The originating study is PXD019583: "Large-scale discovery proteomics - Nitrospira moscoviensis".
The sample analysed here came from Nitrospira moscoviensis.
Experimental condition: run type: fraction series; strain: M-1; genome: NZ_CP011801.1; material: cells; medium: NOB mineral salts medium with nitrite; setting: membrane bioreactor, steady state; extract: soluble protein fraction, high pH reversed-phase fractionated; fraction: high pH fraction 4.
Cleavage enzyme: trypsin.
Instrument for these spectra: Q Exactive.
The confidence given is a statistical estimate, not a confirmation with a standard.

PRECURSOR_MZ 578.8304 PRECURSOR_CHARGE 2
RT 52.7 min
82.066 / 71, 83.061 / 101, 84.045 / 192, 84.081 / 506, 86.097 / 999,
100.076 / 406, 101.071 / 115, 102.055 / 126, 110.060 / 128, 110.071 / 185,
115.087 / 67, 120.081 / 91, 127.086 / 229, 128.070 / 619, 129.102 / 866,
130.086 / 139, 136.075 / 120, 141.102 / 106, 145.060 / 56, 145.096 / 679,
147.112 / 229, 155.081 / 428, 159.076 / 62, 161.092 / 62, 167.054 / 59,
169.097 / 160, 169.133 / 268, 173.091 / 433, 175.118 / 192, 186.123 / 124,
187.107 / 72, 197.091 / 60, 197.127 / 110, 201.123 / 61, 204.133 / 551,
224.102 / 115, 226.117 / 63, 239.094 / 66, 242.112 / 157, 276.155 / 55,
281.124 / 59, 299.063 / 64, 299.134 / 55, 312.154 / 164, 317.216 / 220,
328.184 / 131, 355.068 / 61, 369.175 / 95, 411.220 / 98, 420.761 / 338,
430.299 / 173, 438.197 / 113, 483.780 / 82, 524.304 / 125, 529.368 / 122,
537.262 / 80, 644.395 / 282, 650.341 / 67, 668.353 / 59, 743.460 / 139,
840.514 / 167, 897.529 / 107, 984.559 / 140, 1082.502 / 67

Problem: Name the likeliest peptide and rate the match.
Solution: ATSGPVDVLIGK [99%]

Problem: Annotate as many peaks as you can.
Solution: K-NH3 immonium = 84.081 | L/I immonium = 86.097 | y1-H2O = 129.102 | y1-NH3 = 130.086 | int(SG) = 145.060 | a2 = 145.096 | y1 = 147.112 | b2-H2O = 155.081 | int(PV-CO) = 169.133 | b2 = 173.091 | y2-H2O = 186.123 | y2-NH3 = 187.107 | int(PV) = 197.127 | y2 = 204.133 | b3-H2O = 242.112 | b4-H2O = 299.134 | int(PVD) = 312.154 | y3 = 317.216 | int(DVL) = 328.184 | int(GPVD) = 369.175 | int(PVDV) = 411.220 | y8 2+ = 420.761 | y4 = 430.299 | y10-H2O 2+ = 483.780 | int(PVDVL) = 524.304 | y5 = 529.368 | y6 = 644.395 | y7 = 743.460 | y8 = 840.514 | y9 = 897.529 | y10 = 984.559